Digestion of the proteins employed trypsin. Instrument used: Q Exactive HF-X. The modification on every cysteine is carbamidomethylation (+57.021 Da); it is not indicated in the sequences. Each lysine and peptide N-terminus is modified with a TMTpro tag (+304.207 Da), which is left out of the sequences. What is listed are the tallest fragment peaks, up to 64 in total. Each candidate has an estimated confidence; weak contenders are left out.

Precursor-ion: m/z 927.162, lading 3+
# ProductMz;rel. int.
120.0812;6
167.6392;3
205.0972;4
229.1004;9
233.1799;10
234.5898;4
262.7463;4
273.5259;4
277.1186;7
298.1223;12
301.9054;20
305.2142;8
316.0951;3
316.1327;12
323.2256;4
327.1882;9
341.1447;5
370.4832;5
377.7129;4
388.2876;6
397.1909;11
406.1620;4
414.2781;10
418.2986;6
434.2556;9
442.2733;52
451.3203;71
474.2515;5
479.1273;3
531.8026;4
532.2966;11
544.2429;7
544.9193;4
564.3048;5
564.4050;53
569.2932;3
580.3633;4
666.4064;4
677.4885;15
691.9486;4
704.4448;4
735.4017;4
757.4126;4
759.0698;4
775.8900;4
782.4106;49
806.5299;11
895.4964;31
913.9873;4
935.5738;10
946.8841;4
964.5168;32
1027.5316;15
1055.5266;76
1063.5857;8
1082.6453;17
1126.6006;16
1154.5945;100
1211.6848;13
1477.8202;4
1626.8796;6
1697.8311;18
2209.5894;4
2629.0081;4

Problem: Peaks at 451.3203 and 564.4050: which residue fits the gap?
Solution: gap=113.0847; residue=leucine or isoleucine (L/I); residue mass=113.0841

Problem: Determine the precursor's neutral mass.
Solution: By the relation M = (m/z − 1.00728) × 3, M is 2778.464 Da.

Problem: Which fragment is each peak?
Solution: [(451.3203, "y1"), (564.4050, "y2"), (677.4885, "y3"), (806.5299, "y4"), (935.5738, "y5"), (1082.6453, "y6"), (1211.6848, "y7"), (442.2733, "b1"), (327.1882, "b3^2"), (782.4106, "b4"), (895.4964, "b5"), (1055.5266, "b6"), (1154.5945, "b7"), (1697.8311, "b12"), (569.2932, "b7-NH3^2"), (775.8900, "b11-H2O^2"), (414.2781, "a1"), (1027.5316, "a6"), (1126.6006, "a7"), (229.1004, "internal PM"), (277.1186, "internal EF"), (298.1223, "internal PMS-H2O"), (316.1327, "internal PMS"), (341.1447, "internal PNE"), (406.1620, "internal EFE"), (544.2429, "internal PMSVE"), (120.0812, "imm(F)"), (305.2142, "intact tag")]

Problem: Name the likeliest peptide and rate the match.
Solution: HPNEICVPMSVEFEELLK [0.99]

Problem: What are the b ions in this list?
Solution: b1, b3, b4, b5, b6, b7 and b12.

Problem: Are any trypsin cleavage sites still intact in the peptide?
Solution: Missed sites: 0.

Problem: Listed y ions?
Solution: y1, y2, y3, y4, y5, y6 and y7.

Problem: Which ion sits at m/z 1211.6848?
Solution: The ion y7 gives the peak at m/z 1211.6848; it corresponds to the last 7 residues (EFEELLK), charge 1+.